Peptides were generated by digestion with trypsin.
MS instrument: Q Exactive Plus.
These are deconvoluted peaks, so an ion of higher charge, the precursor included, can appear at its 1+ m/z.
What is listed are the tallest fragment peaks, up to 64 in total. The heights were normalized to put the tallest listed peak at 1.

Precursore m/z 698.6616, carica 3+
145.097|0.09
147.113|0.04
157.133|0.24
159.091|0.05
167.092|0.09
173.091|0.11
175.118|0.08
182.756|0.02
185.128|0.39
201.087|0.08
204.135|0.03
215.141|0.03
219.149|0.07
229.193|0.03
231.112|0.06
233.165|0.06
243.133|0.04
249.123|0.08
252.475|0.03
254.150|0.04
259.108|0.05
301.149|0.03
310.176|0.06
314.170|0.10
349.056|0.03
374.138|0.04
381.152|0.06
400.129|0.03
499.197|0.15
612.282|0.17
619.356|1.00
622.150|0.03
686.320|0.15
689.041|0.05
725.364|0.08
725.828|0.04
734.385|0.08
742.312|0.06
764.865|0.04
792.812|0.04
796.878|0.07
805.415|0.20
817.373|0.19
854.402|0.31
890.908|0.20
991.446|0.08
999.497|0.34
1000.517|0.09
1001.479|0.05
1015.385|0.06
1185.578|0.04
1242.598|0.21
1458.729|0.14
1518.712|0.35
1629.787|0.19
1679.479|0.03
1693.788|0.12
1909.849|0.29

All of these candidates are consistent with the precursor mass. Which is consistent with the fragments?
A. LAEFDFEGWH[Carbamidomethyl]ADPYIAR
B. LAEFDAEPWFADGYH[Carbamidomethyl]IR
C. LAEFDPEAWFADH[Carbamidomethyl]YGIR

A, sequence LAEFDFEGWH[Carbamidomethyl]ADPYIAR.

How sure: fairly high, 90%
Peak labels:
* 157.133 = a2
* 159.091 = W immonium
* 173.091 = AE-CO internal
* 175.118 = y1
* 185.128 = b2
* 201.087 = AE internal
* 314.170 = b3
* 381.152 = H[Carbamidomethyl]AD internal
* 619.356 = y5
* 686.320 = y11²⁺
* 734.385 = y6
* 805.415 = y7
* 817.373 = y13²⁺
* 890.908 = y14²⁺
* 999.497 = y8
* 1185.578 = y9
* 1242.598 = y10
* 1518.712 = y12
* 1909.849 = y15